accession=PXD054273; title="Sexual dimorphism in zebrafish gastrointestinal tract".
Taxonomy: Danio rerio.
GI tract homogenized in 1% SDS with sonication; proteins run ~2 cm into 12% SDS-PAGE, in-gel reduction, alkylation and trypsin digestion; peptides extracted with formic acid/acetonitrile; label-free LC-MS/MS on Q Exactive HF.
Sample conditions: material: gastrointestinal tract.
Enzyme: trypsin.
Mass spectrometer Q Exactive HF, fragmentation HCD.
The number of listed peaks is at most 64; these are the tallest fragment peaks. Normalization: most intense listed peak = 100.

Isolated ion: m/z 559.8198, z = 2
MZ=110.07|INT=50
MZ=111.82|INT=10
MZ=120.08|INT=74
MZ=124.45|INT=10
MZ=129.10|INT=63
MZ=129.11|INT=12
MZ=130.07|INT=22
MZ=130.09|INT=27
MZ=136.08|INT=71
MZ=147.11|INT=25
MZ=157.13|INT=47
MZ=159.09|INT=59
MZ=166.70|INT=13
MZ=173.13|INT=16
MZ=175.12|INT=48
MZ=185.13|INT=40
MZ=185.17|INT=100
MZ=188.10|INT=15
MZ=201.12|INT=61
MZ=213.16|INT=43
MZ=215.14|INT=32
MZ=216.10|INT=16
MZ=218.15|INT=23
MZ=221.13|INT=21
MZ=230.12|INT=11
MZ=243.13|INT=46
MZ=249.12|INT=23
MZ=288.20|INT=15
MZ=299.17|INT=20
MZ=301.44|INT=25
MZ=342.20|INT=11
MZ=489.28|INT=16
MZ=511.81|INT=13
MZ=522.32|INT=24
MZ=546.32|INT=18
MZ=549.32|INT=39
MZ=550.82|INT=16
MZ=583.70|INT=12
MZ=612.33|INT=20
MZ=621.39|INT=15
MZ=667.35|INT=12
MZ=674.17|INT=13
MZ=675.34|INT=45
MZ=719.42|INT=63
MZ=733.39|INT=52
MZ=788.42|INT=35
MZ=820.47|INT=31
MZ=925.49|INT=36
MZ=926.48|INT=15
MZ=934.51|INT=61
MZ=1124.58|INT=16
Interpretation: LANTGLFNLR (confidence 99%)
Modified residues: none; Calculated monoisotopic mass: 1117.6244 Da; Share of listed intensity explained: 27%; Cleavages seen: 6 of 9; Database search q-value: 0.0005; Protein: Thimet oligopeptidase isoform X1 (thop1, A0AC58GQ34); Protein's organism: Danio rerio
What each peak is:
Imm-F: 120.08
a2: 157.13
y1: 175.12
b2: 185.13
y2: 288.20
b3: 299.17
y4: 549.32
y6: 719.42
y7: 820.47
y8: 934.51